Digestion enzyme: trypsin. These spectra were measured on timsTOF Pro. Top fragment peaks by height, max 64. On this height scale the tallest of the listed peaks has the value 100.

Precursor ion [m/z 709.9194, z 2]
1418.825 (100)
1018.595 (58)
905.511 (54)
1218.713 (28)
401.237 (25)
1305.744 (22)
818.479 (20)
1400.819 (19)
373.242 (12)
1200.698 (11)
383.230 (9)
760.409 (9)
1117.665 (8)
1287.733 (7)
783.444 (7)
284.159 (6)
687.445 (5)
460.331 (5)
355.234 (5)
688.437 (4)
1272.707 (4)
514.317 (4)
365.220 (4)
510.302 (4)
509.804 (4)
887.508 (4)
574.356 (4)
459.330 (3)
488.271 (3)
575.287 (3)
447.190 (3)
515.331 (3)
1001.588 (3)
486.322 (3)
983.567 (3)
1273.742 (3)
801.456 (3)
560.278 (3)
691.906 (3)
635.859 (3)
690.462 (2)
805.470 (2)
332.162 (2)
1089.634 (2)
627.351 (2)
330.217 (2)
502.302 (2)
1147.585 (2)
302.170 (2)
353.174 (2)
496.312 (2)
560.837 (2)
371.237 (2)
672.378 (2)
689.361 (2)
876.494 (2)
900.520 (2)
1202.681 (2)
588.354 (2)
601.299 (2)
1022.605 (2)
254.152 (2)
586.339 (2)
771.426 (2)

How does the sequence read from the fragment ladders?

Given a precursor m/z of 709.9194 and a charge of 2+, the neutral mass equals 1417.824 Da.

From the C-terminus, the y series, with water plus one proton (19.018) as its origin:
y ion 459.330: +440.312 = a gap of unknown composition
y ion 574.356: +115.026 = D
y ion 687.445: +113.089 = L/I
y ion 818.479: +131.034 = M
y ion 905.511: +87.032 = S
y ion 1018.595: +113.084 = L/I
y ion 1117.665: +99.070 = V
y ion 1218.713: +101.048 = T
y ion 1305.744: +87.031 = S
Interval from the last y ion to the full peptide (MH+): 113.09 = L/I

b-ion series, N-terminus onward, starting at 1.007 (a proton):
b ion 302.170: +301.163 = a gap of unknown composition
b ion 401.237: +99.067 = V

Sequence with mass gaps: LSTVLSMLD<440.312>. Any L could be I.

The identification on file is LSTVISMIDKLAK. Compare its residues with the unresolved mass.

Gap 440.312 -> KLAK (440.311)
Peptide mass: 1417.821 Da (calculated).

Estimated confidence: secure, 99%
Peak identities: precursor = 1418.825, y9 = 1018.595, y8 = 905.511, y11 = 1218.713, b4 = 401.237, y12 = 1305.744, y7 = 818.479, a4 = 373.242, y11-H2O = 1200.698, b4-H2O = 383.230, y10 = 1117.665, y12-H2O = 1287.733, b3-H2O = 284.159, y6 = 687.445, y9^2+ isotope = 510.302, y9^2+ = 509.804, y8-H2O = 887.508, y5 = 574.356, y4 = 459.330, SMID internal = 447.190, y7-NH3 = 801.456, ISM internal = 332.162, b3 = 302.170, b5-H2O = 496.312